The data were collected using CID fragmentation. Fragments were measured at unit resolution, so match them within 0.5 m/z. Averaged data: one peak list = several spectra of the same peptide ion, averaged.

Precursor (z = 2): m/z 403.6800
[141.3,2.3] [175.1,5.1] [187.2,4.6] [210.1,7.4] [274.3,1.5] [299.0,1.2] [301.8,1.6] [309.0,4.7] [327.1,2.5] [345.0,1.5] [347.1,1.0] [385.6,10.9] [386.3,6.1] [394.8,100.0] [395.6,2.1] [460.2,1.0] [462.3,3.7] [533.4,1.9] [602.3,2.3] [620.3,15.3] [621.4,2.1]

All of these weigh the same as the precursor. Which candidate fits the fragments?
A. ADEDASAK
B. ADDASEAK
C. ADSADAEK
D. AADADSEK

Answer: C, ADSADAEK. Matched b and y ions: 2 for A, 5 for B, 8 for C and 0 for D.

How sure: 0.99
Peak identities: 462.3 [y4]; 620.3 [y6]; 187.2 [b2]; 460.2 [b5]; 602.3 [y6-H2O]; 327.1 [b4-H2O]; 394.8 [precursor-H2O^2+]; 621.4 [y6 M+1]